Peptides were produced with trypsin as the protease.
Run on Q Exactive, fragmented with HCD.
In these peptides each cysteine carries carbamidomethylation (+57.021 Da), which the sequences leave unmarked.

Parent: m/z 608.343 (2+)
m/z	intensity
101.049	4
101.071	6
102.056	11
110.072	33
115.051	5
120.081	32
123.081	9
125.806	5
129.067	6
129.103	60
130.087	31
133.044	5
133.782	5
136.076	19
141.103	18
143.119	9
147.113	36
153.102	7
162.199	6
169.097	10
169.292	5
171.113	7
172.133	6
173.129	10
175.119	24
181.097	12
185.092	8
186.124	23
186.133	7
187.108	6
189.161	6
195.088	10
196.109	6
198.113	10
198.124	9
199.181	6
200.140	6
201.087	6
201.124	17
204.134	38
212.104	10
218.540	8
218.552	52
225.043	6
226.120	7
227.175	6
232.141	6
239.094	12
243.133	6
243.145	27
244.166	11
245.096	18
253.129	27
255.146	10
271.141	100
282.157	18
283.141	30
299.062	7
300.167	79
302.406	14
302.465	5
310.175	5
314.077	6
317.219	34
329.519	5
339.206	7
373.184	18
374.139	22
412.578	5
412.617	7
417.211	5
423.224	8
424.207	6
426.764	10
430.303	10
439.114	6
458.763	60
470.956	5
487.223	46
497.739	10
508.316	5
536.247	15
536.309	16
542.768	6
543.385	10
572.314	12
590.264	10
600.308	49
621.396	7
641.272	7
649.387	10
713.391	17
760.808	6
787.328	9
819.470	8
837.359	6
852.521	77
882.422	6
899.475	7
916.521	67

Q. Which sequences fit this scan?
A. GK(gg)PM(ox)ELIIGK
ID confidence: near certain, 99%
Could also be: none close

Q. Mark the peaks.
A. {"y1": 147.113, "y2": 204.134, "y3": 317.219, "y4": 430.303, "y5": 543.385, "y7": 819.470, "y8": 916.521, "y8^2": 458.763, "b2": 300.167, "b7": 899.475, "y1-H2O": 129.103, "y1-NH3": 130.087, "y2-H2O": 186.124, "y2-NH3": 187.108, "y8-CH4SO": 852.521, "y8-CH4SO^2": 426.764, "b2-H2O": 282.157, "b2-NH3": 283.141, "PM(ox)E internal": 374.139, "PM(ox)EL internal": 487.223, "PM(ox)ELI internal": 600.308, "PM(ox)ELII internal": 713.391, "immonium E": 102.056}

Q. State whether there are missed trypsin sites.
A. None.

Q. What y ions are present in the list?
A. y1, y2, y3, y4, y5, y7 and y8.

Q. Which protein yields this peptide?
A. AH receptor-interacting protein (AIP, O00170), residues 57 to 66.